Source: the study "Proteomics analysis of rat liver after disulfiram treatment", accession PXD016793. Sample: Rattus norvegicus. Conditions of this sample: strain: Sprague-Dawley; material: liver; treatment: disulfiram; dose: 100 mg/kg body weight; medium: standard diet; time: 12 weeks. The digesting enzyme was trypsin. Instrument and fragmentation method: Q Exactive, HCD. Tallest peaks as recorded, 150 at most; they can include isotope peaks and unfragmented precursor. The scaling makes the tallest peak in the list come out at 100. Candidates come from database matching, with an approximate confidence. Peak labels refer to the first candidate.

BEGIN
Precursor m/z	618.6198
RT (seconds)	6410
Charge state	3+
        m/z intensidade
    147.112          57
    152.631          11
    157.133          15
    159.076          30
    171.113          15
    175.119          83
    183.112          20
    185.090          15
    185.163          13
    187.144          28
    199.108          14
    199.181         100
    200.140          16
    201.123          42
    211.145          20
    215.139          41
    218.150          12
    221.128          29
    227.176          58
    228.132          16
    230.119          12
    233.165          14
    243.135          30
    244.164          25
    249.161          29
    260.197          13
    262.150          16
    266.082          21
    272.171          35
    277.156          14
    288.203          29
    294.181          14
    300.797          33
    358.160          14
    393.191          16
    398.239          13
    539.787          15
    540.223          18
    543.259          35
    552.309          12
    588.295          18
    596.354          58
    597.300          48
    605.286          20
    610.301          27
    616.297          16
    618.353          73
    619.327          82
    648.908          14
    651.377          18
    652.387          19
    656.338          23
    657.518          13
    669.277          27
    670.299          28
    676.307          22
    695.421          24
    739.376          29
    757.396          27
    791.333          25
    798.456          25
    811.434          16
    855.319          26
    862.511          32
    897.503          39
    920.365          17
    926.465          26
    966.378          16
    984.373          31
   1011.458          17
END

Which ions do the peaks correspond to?
* 175.119 = y1 +R
* 262.150 = y2 +S
* 393.191 = y3 +M
* 540.223 = y4 +M[Oxidation]
* 669.277 = y5 +E
* 855.319 = y7 +DA
* 984.373 = y8 +E
* 211.145 = b2 +IP
* 543.259 = b5 +TAC[Carbamidomethyl]
* 656.338 = b6 +I
* 757.396 = b7 +T
* 676.307 = y6-CH4SO
* 791.333 = y7-CH4SO
* 966.378 = y8-H2O
* 294.181 = b3-H2O
* 739.376 = b7-H2O
* 358.160 = int. IED

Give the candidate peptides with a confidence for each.
IPTAC[Carbamidomethyl]ITIEDAEM[Oxidation]MSR (95%)

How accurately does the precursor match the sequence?
m/z calculated: 618.6196. Resulting error: +0.4 ppm.